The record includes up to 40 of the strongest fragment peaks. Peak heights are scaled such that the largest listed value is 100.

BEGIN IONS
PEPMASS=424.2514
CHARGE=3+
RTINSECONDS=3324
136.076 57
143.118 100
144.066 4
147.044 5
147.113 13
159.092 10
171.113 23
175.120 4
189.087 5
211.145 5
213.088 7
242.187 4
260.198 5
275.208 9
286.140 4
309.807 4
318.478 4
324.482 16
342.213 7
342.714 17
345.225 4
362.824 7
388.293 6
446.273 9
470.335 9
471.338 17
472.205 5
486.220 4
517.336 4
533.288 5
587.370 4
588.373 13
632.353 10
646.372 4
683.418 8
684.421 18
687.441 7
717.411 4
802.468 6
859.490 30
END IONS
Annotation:
147.113	y1 +K
275.208	y2 +K
388.293	y3 +I
517.336	y4 +E
588.373	y5 +A
687.441	y6 +V
802.468	y7 +D
859.490	y8 +G
171.113	b2 +GI
143.118	a2
242.187	internal-IK
286.140	internal-LGD
Hits: {"GIAGLGDVAEIKK": "99%"}
Precursor error: +2.5 ppm
Bonds covered: 9 of 12
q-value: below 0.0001
Protein match: Alpha-1,4 glucan phosphorylase (pygb, A4IG19)

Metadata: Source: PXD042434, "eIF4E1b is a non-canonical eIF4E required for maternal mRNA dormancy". The analysed material came from Danio rerio. The study asks how the germline-specific cap-binding protein eIF4E1b stores and represses maternal mRNAs in zebrafish. Interaction partners were identified by anti-GFP immunoprecipitation with mass spectrometry from oocytes and embryos expressing GFP-tagged eIF4E1b or eIF4E1c, with wild-type lysates as bead controls. TMT proteomics of embryo stages and proteomics of mutant gonads were also performed. Peptides were generated by digestion with trypsin. Note that fragmentation was by HCD.